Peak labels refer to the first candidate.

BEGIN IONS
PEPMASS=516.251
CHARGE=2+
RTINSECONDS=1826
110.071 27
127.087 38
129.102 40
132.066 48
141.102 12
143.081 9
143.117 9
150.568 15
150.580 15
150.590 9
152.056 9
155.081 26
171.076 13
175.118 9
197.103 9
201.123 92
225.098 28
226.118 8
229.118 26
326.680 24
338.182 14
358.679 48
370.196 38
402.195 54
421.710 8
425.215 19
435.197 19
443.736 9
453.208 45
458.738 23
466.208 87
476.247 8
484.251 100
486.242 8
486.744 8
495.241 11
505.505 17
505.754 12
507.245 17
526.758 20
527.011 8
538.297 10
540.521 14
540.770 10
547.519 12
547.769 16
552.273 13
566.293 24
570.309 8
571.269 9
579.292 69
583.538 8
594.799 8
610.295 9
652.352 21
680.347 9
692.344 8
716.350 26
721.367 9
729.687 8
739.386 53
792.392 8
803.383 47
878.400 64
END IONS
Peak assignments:
y1: 175.118
y4: 466.208
y5: 579.292
y6: 716.350
y6++: 358.679
y7: 803.383
y7++: 402.195
y8++: 458.738
b2: 229.118
b4: 453.208
b5: 566.293
y6-CH4SO: 652.352
y6-CH4SO++: 326.680
y7-CH4SO: 739.386
y7-CH4SO++: 370.196
b4-H2O: 435.197
a2: 201.123
a4: 425.215
a5: 538.297
prec-CH4SO++: 484.251
prec-H2O++: 507.245
internal SH-CO: 197.103
internal SH: 225.098
internal ISH: 338.182
H immonium: 110.071
Interpretation: DISHIGSM[+15.9949]R [firm]
Monoisotopic mass: 1030.4866 Da; Intensity explained: 62%; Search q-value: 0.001; Precursor neutral mass: 1030.487 Da

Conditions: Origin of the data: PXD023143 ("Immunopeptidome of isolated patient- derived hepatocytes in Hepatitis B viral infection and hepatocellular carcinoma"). The sample was obtained from Homo sapiens. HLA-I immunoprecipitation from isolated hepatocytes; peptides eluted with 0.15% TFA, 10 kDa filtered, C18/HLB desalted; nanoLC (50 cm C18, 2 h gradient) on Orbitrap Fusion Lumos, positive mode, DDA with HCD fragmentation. Recorded for this sample: extract: HLA-I bound peptides (immunoprecipitation). The analysis was done without digesting the sample with a protease. How were the spectra acquired? On Orbitrap Fusion Lumos, using HCD.